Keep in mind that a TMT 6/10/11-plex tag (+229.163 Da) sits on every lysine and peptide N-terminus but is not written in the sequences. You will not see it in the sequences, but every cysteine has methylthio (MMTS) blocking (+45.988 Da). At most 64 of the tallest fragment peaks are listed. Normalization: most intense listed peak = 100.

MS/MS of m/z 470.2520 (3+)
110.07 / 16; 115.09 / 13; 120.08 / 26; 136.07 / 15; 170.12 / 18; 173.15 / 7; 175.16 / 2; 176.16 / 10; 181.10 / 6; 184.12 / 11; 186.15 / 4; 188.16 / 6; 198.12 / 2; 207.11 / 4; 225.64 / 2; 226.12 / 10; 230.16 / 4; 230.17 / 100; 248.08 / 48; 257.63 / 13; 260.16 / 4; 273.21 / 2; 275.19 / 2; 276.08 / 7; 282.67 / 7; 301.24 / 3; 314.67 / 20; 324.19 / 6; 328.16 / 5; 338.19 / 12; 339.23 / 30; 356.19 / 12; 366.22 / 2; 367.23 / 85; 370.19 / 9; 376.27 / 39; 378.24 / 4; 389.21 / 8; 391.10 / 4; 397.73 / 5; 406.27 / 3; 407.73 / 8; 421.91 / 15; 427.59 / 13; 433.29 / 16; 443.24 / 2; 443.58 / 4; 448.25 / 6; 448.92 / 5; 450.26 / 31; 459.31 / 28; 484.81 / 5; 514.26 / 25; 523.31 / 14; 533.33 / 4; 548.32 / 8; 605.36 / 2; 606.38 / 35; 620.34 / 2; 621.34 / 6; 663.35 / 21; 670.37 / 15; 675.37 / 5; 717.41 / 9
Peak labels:
  110.07 imm H
  120.08 imm F
  184.12 b1(2+)
  230.17 whole tag
  257.63 b2(2+)
  339.23 a1
  367.23 b1
  370.19 b4(2+)
  376.27 y1
  448.25 y5(2+)
  448.92 precursor-64(3+)
  450.26 b2-64
  459.31 y2-64
  514.26 b2
  523.31 y2
  606.38 y3-64
  670.37 y3
  675.37 b4-64
Peptide call: HM[Oxidation]PQFM[Oxidation]K, probability 0.99
Modifications: oxidation on M2 and oxidation on M6
Formula: C57[13C]8H103N13[15N]2O15S2
Matched intensity: 57%
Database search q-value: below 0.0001
Observed mass: 1407.734 Da
Stretches of unproven order: P3-Q4

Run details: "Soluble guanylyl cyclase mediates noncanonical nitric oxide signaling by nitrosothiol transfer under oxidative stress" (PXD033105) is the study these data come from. Species in the dataset: Mus musculus and Rattus norvegicus. Protease used: trypsin. Instrument for these spectra: Q Exactive HF.